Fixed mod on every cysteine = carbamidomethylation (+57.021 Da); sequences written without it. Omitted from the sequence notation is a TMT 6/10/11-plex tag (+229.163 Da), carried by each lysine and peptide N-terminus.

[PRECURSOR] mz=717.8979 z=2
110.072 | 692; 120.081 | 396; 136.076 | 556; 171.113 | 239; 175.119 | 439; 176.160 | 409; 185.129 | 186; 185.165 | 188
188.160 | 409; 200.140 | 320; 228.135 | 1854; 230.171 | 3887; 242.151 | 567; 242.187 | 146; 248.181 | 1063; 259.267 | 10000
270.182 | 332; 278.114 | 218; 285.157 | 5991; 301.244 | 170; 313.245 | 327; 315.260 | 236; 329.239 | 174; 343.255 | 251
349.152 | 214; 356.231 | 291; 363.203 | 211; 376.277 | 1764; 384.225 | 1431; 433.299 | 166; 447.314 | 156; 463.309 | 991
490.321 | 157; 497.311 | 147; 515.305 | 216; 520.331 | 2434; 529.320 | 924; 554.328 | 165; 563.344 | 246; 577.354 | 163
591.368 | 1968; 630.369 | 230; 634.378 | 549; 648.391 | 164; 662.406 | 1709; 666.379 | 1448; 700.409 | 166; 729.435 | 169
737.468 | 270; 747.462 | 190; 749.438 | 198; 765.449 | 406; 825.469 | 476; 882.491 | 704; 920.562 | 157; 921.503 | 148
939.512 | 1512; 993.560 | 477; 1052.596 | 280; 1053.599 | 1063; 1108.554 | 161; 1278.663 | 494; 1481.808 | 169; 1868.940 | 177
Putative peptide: VETAVESLMAR [0.90]
PTMs: only the fixed ones
Monoisotopic mass: 1433.7751 Da
Precursor mass error: +4.3 ppm
Matched intensity: 10%
Bonds covered: 4 of 10
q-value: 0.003
From protein: Glycerol-3-phosphate dehydrogenase [NAD(P)+] (gpsA, P46919)
Protein positions: 317-327
Residues whose order the peaks leave open: E2-A4, E6-A10
Peak annotations: y1 175.12, tag ion 230.17, a1 301.24, b1 329.24, b4 630.37, b5 729.44

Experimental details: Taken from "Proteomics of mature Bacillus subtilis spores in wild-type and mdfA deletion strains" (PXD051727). In terms of species, the sample is from Bacillus subtilis PY79. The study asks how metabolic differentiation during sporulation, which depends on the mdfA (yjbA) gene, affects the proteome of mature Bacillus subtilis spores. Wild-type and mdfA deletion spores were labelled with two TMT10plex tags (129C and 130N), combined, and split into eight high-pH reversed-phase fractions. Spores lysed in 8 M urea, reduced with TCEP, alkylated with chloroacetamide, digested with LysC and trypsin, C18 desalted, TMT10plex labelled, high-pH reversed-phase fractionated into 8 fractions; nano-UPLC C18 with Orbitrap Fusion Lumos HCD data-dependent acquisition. The proteins had been digested by trypsin.